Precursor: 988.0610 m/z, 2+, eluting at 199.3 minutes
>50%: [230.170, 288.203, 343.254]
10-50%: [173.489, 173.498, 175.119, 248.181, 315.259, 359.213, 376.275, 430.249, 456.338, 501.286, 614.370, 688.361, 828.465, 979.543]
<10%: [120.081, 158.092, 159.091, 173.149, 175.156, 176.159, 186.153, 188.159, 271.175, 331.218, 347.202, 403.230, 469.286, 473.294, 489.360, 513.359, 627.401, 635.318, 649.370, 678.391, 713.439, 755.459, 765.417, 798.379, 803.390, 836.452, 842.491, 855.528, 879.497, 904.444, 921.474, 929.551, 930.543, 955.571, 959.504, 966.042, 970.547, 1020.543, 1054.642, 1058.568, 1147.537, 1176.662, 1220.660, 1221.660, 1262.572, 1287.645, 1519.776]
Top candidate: [TMT6plex]-IIGNQSLVNELAFTAR [99%]
Modifications: a TMT 6/10/11-plex tag on the N-terminus
Bond coverage: 11 of 15
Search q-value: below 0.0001
Residues the ladder does not order: N9-E10, L11-F13, T14-A15
Fragment assignments: y1 +R = 175.12; y3 +TA = 347.20; y6 +LAF = 678.39; y8 +NE = 921.47; y9 +V = 1020.54; y11 +SL = 1220.66; y14 +GNQ = 1519.78; b1 +[TMT6plex]-I = 343.25; b2 +I = 456.34; b3 +G = 513.36; b4 +N = 627.40; b5 +Q = 755.46; b6 +S = 842.49; b7 +L = 955.57; b8 +V = 1054.64; y1-NH3 = 158.09; y8-NH3 = 904.44; a1 = 315.26; prec-NH3 2+ = 979.54; imm. F = 120.08; cleaved tag = 230.17; y11 13C = 1221.66
Probably mixed in: [TMT6plex]-EAALVDMVNDGVEDLR (2+, m/z 988.00): y2 = 288.20; y3 = 403.23; b2 = 430.25; b3 = 501.29; b4 = 614.37; y6 = 688.36; b5 = 713.44; y7 = 803.39; b6 = 828.47; b7 = 959.50; b8 = 1058.57; y10 = 1147.54; y11 = 1262.57; b10 = 1287.65

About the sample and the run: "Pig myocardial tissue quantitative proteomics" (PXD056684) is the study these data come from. The sample derives from Sus scrofa domesticus. Conditions of this sample: strain: Large White; material: myocardial tissue. The digestion used trypsin. Instrument and fragmentation method: Orbitrap Fusion, HCD.